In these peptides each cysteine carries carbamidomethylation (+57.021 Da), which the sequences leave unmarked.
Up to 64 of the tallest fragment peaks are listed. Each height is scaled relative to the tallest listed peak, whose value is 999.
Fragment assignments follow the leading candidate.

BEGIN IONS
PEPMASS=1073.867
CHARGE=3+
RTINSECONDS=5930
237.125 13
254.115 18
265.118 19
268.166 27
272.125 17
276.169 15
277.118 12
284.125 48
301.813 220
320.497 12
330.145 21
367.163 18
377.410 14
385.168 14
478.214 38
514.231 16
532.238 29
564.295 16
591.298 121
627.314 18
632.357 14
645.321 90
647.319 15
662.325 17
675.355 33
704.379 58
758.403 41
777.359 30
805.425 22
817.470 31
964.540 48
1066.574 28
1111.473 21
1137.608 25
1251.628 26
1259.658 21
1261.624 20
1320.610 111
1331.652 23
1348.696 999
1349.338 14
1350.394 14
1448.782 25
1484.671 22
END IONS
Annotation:
int(YT-CO)	237.13
int(YT)	265.12
int(GPI)	268.17
b2	276.17
int(EF)	277.12
int(PDA)	284.13
int(PDAT)	385.17
y4	478.21
int(PDATF)	532.24
b4	591.30
int(PDATFI)	645.32
b5	662.33
y6	704.38
b6	777.36
y7	817.47
y8	964.54
y11	1251.63
b11	1320.61
y12-NH3	1331.65
y12	1348.70
Leading candidate: FKEWADEFGPIYTTSVPDATFIILSDEK (90%)
PTMs: none
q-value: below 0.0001
Precursor neutral mass: 3218.579 Da

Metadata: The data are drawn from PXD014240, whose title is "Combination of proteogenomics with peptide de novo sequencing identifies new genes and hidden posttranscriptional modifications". The sample originates from Sordaria macrospora. Recorded for this sample: strain: R19027 (wild type); genotype: wild type; genome: PRJNA391581; material: mycelium; time: 7 days; medium: BMM liquid medium; method: trypsin digestion, pH 8. The protease here was trypsin.